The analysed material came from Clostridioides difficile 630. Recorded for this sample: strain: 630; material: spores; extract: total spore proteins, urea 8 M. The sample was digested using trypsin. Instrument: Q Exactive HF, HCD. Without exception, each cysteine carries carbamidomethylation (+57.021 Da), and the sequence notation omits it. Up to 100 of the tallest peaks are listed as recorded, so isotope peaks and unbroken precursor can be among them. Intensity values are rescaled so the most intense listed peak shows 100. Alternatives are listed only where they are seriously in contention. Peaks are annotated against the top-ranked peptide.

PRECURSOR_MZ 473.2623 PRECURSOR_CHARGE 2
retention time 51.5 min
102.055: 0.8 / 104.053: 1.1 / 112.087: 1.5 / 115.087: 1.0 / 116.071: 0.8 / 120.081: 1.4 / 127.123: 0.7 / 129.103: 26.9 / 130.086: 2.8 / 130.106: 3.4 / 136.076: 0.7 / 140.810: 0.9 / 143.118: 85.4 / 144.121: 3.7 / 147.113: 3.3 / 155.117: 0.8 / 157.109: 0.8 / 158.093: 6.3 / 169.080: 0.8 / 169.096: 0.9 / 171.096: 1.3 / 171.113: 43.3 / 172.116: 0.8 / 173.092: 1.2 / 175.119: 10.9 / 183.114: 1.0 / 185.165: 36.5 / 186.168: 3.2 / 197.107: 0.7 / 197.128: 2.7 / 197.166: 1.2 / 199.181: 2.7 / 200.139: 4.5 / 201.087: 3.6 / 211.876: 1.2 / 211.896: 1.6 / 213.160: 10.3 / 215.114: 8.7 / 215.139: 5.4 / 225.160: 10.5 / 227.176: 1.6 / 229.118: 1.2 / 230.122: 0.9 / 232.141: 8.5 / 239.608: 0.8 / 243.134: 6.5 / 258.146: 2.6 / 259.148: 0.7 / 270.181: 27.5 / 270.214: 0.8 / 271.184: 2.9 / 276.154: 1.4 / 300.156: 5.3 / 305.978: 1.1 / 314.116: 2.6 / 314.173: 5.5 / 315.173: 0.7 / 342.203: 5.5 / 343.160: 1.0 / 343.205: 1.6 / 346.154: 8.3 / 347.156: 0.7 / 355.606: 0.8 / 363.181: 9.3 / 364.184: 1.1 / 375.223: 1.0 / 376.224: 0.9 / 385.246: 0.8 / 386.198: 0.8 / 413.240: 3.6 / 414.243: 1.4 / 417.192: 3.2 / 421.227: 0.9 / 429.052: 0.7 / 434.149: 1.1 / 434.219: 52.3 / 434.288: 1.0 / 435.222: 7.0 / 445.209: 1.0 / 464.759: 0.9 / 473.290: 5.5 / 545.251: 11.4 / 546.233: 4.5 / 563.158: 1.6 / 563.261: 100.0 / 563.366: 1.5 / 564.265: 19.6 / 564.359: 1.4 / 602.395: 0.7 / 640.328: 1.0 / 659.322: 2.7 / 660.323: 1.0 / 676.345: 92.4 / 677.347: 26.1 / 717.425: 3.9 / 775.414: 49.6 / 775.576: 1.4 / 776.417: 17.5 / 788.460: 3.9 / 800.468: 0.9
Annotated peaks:
| m/z | ion |
|---|---|
| 102.06 | E immonium |
| 104.05 | M immonium |
| 112.09 | R-NH3 immonium |
| 143.12 | a(2) |
| 144.12 | a(2) iso1 |
| 157.11 | y(1)-H2O |
| 158.09 | y(1)-NH3 |
| 171.11 | b(2) |
| 172.12 | b(2) iso1 |
| 173.09 | internal-EA-CO |
| 175.12 | y(1) |
| 185.17 | internal-IV-CO |
| 186.17 | internal-IV-CO iso1 |
| 201.09 | internal-EA |
| 213.16 | internal-IV |
| 215.11 | y(2)-NH3 |
| 215.14 | internal-IE-CO |
| 232.14 | y(2) |
| 243.13 | internal-IE |
| 270.18 | b(3) |
| 271.18 | b(3) iso1 |
| 314.17 | internal-IEA |
| 342.20 | internal-VIE |
| 343.21 | internal-VIE iso1 |
| 346.15 | y(3)-NH3 |
| 347.16 | y(3)-NH3 iso1 |
| 363.18 | y(3) |
| 364.18 | y(3) iso1 |
| 413.24 | internal-VIEA |
| 414.24 | internal-VIEA iso1 |
| 417.19 | y(4)-NH3 |
| 434.22 | y(4) |
| 435.22 | y(4) iso1 |
| 445.21 | internal-IEAM |
| 545.25 | y(5)-H2O |
| 546.23 | y(5)-NH3 |
| 563.26 | y(5) |
| 564.27 | y(5) iso1 |
| 659.32 | y(6)-NH3 |
| 660.32 | y(6)-NH3 iso1 |
| 676.35 | y(6) |
| 677.35 | y(6) iso1 |
| 775.41 | y(7) |
| 776.42 | y(7) iso1 |
Best hit: GIVIEAMGR
Probability correct: 0.99
Formula: C40H72N12O12S | Calculated mass: 944.5113 Da | From protein: asparaginase (ansB, Q182K2) | Position in protein: 235-243 | Species: Clostridioides difficile | Observed mass: 944.510 Da